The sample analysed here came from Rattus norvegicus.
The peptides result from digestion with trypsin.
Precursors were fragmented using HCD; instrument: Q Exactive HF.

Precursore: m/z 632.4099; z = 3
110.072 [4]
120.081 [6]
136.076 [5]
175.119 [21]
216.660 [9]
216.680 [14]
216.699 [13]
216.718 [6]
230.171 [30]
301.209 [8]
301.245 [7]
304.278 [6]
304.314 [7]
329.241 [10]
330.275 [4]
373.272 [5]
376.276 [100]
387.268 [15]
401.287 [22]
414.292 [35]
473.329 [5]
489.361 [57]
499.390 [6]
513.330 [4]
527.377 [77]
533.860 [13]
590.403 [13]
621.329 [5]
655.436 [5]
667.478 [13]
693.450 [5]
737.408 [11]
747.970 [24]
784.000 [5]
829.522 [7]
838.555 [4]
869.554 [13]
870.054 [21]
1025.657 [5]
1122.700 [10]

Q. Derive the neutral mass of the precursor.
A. Taking the proton mass 1.00728 off the m/z and then multiplying by 3 gives 1894.208 Da.

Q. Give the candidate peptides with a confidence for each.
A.
#1 [+229.1629]-VSK[+229.1629]PPVIISDLIR (confidence 99%)

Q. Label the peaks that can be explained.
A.
- y1, 175.119
- y3, 401.287
- y7, 829.522
- y9^2, 513.330
- y10, 1122.700
- y12^2, 784.000
- b1, 329.241
- b3^2, 387.268
- b6^2, 533.860
- b7^2, 590.403
- b10^2, 747.970
- a1, 301.245
- tag ion, 230.171

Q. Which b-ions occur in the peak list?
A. b1, b3, b6, b7 and b10.